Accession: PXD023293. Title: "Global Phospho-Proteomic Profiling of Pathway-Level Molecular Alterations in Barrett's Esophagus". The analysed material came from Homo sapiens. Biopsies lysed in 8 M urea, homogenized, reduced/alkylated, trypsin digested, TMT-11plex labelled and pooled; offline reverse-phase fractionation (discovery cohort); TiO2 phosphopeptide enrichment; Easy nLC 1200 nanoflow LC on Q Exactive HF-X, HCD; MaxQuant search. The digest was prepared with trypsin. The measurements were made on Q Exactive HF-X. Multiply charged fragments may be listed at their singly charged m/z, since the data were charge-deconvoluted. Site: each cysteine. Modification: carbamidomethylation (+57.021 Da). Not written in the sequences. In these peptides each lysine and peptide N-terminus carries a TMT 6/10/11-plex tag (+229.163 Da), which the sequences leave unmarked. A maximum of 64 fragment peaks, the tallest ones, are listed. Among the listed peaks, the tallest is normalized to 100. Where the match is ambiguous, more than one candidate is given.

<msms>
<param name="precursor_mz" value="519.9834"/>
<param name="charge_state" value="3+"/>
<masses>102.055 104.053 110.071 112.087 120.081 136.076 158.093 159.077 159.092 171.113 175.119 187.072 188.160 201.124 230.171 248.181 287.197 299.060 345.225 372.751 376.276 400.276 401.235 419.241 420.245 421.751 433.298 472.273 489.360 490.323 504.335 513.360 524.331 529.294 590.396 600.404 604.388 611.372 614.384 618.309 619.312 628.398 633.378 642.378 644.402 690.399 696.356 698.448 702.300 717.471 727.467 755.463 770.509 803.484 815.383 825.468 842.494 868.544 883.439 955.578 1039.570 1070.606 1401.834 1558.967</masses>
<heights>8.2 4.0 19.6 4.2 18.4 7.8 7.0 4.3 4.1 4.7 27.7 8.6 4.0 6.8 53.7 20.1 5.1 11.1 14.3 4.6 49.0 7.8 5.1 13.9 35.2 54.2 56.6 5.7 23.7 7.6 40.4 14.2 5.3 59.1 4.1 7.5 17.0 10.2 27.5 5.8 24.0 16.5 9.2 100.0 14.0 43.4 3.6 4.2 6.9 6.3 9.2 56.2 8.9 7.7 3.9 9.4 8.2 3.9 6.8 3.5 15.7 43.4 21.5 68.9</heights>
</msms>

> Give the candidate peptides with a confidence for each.
- GNAGLLLGEAGK 99%

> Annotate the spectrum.
immonium E at 102.055; intact tag at 230.171; y1 at 376.276; b2 at 401.235; y2 at 433.298; b3 at 472.273; y3 at 504.335; b4 at 529.294; a5 at 614.384; y4 at 633.378; b5 at 642.378; y5 at 690.399; a6 at 727.467; b6 at 755.463; y6 at 803.484; b7 at 868.544

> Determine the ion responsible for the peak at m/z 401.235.
Ion: b2. m/z: 401.235. Corresponds to the first 2 residues (GN), charge 1+.

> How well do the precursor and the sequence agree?
Error -0.5 ppm vs. calculated m/z 519.9837.

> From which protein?
Very long-chain specific acyl-CoA dehydrogenase, mitochondrial (ACADVL, P49748), residues 496 to 507.

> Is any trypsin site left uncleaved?
No site was missed.